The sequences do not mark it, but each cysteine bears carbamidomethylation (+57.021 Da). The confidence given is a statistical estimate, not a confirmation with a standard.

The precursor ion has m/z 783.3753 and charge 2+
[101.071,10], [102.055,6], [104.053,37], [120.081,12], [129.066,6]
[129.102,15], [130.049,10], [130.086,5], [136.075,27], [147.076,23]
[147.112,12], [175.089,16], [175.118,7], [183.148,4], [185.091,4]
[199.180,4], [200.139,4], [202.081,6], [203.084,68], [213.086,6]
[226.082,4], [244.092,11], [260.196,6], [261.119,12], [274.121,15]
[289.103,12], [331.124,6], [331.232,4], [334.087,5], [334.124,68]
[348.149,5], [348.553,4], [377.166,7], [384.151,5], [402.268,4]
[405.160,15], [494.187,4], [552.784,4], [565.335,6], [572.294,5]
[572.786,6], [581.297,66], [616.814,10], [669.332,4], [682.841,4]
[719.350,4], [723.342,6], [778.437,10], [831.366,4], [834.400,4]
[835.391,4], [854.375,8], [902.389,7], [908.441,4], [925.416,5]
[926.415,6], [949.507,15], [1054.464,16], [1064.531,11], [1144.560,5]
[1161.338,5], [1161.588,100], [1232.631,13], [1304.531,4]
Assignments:
1161.588: y_12
334.124: b_3
203.084: b_2
581.297: y_12 2+
104.053: imm(M)
136.075: imm(Y)
175.089: a_2
274.121: int AMA
129.102: y_1-H2O
405.160: b_4
949.507: y_10
1232.631: y_13
147.112: y_1
1064.531: y_11
778.437: y_8
616.814: y_13 2+
377.166: a_4
565.335: y_5
213.086: int PD
260.196: y_2
572.786: y_12-NH3 2+
1144.560: y_12-NH3
384.151: int PDGN
130.086: y_1-NH3
572.294: y_12-H2O 2+
185.091: int PD-CO
402.268: y_4
331.232: y_3
Match: MAMAPDGNGGVYAALK
Certainty: 99%
Modified residues: none
Matched intensity: 70%
Observed mass: 1564.736 Da

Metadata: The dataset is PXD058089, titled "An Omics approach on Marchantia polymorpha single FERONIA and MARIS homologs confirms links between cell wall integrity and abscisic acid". Species of origin: Marchantia polymorpha. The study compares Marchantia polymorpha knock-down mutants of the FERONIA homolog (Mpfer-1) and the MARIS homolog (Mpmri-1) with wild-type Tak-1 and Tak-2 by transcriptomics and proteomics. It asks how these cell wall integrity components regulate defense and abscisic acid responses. Sample details: run type: fraction series; material: thallus with rhizoids; pooled conditions: Tak-1, Tak-2, Mpfer-1, Mpmri-1; extract: strong cation exchange fractionation; fraction: SCX fraction 6. Digestion enzyme: trypsin. Measured on Q Exactive Plus (HCD).